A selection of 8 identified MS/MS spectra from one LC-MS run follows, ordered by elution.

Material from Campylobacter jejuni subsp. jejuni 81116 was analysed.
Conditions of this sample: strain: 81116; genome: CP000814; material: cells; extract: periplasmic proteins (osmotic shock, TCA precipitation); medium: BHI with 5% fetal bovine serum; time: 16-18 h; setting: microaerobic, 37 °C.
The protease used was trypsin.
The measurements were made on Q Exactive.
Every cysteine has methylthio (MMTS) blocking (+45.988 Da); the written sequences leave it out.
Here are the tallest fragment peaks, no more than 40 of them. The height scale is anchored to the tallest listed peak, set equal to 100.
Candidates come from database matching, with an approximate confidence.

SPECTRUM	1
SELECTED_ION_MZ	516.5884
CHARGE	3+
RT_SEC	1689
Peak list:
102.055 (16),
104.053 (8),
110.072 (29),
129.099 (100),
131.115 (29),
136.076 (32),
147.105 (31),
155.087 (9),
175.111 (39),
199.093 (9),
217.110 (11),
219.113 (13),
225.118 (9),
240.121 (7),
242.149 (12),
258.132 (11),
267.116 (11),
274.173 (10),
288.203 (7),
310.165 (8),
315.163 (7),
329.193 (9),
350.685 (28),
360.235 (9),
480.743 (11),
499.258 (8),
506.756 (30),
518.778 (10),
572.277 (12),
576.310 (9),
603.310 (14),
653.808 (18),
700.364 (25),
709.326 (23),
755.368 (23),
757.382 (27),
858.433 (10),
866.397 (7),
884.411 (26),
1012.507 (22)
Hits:
1. LQYM[Oxidation]KEYSEGKR, probability 0.90
Mods: oxidation on M4
Bond coverage: 4 of 11
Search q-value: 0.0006
Order taken from the database: L1-Q2, M4-Y7, S8-E9, G10-R12
Peak identities:
y3: 360.235
y5: 576.310
y9++: 572.277
y10++: 653.808
b2: 242.149
y11-NH3++: 709.326
imm E: 102.055
imm M: 104.053
imm Y: 136.076

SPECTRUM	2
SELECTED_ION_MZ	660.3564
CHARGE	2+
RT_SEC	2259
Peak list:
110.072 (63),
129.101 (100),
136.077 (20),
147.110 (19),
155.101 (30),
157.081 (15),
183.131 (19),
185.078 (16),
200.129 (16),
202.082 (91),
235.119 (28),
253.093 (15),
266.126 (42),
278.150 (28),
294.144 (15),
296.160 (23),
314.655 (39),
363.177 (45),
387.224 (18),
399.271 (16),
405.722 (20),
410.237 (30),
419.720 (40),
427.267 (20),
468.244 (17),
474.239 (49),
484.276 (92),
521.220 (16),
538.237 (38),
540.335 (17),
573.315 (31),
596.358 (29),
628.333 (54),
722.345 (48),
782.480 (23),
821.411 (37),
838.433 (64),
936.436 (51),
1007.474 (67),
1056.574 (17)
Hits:
1. KAGAVILEPM[Oxidation]M[Oxidation]K, probability 0.90
Mods: oxidation on M10 and oxidation on M11
Bond coverage: 4 of 11
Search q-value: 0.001
Source protein: Elongation factor G (fusA, A8FKR7)
Location: 594-605
Order taken from the database: K1-V5, I6-E8, P9-M10
Peak identities:
y1: 147.110
y2: 294.144
y4: 538.237
b5: 427.267
b8: 782.480
y1-H2O: 129.101
y4-CH4SO: 474.239
y4-NH3: 521.220
y10-CH4SO: 1056.574
b5-NH3: 410.237
a5: 399.271

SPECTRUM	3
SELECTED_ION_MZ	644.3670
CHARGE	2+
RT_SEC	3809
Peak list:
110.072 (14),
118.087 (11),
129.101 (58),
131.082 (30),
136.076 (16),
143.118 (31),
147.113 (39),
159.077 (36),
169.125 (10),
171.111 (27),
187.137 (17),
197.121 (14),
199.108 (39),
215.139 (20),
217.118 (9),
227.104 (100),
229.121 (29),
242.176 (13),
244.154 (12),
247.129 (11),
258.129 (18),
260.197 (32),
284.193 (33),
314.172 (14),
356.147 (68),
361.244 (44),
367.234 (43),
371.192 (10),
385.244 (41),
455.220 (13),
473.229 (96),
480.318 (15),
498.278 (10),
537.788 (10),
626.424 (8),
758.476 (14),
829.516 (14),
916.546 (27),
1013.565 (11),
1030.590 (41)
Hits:
1. SAVNSALQELKK, probability 0.98
Mods: none
Bond coverage: 6 of 11
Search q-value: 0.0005
Source protein: Trigger factor (tig, A8FJZ4)
Location: 73-84
Order taken from the database: S1-A2, L7-K11
Peak identities:
y1: 147.113
y6: 758.476
y7: 829.516
y8: 916.546
y9: 1030.590
b2: 159.077
y1-H2O: 129.101
y9-NH3: 1013.565
a2: 131.082

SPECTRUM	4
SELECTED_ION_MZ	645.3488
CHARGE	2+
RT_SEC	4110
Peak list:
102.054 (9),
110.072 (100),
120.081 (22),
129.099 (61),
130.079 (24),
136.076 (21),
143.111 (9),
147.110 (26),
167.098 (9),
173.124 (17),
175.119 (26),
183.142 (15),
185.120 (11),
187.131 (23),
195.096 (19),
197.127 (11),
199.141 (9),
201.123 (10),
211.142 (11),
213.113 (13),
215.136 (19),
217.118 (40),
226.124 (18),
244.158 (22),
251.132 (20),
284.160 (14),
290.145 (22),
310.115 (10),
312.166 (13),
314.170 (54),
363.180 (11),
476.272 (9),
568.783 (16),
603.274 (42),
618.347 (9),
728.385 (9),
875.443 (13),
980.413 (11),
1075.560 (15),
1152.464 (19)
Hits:
1. ITSLEQAALESK, probability 0.90
Mods: none
Bond coverage: 4 of 11
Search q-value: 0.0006
Order taken from the database: I1-T2, S3-L4, E5-Q6, L9-K12
Peak identities:
y4: 476.272
y6: 618.347
y8: 875.443
y10: 1075.560
b2: 215.136
y2-NH3: 217.118
y7-H2O: 728.385
b2-H2O: 197.127
b3-H2O: 284.160
imm E: 102.054

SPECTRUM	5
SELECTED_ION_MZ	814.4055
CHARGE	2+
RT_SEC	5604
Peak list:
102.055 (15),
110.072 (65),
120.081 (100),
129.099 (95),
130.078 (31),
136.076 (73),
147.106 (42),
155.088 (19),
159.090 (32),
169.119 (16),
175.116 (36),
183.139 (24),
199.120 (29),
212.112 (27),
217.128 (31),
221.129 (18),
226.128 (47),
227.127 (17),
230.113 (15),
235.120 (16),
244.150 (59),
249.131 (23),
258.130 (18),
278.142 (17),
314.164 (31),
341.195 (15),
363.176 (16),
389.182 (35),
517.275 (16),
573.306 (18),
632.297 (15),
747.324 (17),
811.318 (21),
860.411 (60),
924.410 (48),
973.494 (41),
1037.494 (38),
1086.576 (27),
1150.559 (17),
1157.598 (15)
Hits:
1. FTGTALILDDSM[Oxidation]TAR, probability 0.90
Mods: oxidation on M12
Bond coverage: 5 of 14
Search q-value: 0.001
Order taken from the database: F1-A5, D9-A14
Peak identities:
y1: 175.116
y7: 811.318
y8: 924.410
y9: 1037.494
y10: 1150.559
y6-CH4SO: 632.297
y7-CH4SO: 747.324
y10-CH4SO: 1086.576
y11-CH4SO: 1157.598
b4-H2O: 389.182
b6-H2O: 573.306
a2: 221.129
a3: 278.142
int(GTA): 230.113
imm F: 120.081

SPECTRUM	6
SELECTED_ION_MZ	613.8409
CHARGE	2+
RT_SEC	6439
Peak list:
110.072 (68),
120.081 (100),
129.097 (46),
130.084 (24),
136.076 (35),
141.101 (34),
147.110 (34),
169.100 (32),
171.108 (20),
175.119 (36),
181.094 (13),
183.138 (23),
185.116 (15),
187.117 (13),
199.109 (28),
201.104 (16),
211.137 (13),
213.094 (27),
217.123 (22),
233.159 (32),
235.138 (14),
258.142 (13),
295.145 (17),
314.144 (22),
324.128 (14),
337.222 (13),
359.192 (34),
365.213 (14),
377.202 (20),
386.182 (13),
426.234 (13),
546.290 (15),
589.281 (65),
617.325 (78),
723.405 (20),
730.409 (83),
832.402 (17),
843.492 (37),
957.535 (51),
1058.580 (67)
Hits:
1. APTNLIAELER, probability 0.99
Mods: none
Bond coverage: 7 of 10
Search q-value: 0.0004
Source protein: Small ribosomal subunit protein bS6 (rpsF, A8FMC3)
Location: 67-77
Order taken from the database: A1-P2, E8-E10
Peak identities:
y1: 175.119
y4: 546.290
y5: 617.325
y6: 730.409
y7: 843.492
y8: 957.535
y9: 1058.580
b2: 169.100
a2: 141.101
int(PTNL): 426.234

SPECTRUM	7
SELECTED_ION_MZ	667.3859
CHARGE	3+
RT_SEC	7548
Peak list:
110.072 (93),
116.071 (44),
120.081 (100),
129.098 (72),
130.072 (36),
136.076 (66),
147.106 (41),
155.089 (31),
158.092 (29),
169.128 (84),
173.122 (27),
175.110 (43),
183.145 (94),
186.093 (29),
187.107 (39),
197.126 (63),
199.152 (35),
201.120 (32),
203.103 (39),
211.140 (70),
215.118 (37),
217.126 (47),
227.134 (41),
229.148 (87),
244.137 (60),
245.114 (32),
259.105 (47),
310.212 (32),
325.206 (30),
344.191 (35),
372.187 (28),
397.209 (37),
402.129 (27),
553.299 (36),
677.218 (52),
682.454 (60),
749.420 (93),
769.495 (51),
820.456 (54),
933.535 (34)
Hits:
1. GSNLIATTPVLIAPVGVYSK, probability 0.90
Mods: none
Bond coverage: 7 of 19
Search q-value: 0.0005
Order taken from the database: G1-N3, I5-L11, P14-V15, G16-V17, Y18-K20
Peak identities:
y3: 397.209
y5: 553.299
y7: 749.420
y8: 820.456
y9: 933.535
b3: 259.105
b4: 372.187
a4: 344.191
imm Y: 136.076

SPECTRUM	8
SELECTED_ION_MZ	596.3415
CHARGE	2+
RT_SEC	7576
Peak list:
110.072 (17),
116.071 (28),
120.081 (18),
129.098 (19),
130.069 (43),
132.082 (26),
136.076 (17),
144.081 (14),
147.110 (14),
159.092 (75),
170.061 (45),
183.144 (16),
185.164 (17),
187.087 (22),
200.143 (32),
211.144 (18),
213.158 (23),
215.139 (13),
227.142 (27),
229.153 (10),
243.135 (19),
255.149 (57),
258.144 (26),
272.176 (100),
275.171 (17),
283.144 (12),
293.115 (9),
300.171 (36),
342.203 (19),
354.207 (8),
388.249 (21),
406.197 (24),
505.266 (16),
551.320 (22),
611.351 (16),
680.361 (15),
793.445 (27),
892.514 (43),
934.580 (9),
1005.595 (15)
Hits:
1. WLVIEYLQK, probability 0.99
Mods: none
Bond coverage: 6 of 8
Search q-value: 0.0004
Order taken from the database: Y6-L7, Q8-K9
Peak identities:
y2: 275.171
y4: 551.320
y5: 680.361
y6: 793.445
y7: 892.514
y8: 1005.595
b2: 300.171
y2-NH3: 258.144
a2: 272.176
int(LV-CO): 185.164
int(LV): 213.158
int(IE-CO): 215.139
int(IE): 243.135
int(EY): 293.115
int(VIE): 342.203
int(IEY): 406.197
int(VIEY): 505.266
imm Y: 136.076
imm W: 159.092